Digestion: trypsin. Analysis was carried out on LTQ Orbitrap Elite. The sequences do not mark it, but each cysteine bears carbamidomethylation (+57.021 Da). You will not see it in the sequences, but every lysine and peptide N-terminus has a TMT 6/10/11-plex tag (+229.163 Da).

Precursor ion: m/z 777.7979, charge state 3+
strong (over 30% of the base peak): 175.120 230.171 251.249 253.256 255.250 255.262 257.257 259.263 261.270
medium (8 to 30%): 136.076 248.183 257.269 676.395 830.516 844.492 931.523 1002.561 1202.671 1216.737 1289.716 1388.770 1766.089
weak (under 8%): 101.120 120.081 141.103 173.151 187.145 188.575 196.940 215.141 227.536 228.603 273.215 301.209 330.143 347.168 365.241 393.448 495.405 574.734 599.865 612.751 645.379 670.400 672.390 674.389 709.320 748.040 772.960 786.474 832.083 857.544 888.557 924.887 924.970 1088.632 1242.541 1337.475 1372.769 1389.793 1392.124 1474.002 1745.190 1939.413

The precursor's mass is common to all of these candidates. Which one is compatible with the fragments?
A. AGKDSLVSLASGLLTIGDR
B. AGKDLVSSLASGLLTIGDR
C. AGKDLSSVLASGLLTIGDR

The answer is B. Looking at matched b and y ions, we get 11 for A, 13 for B and 11 for C.

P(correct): 99%
Annotation:
175.120: y1+
230.171: whole tag
273.215: a1+
301.209: b1+
330.143: y3-NH3+
347.168: y3+
599.865: b8-H2O++
674.389: y6+
772.960: b12++
830.516: b4+
844.492: y8+
931.523: y9+
1002.561: y10+
1202.671: y12+
1216.737: b8+
1289.716: y13+
1388.770: y14+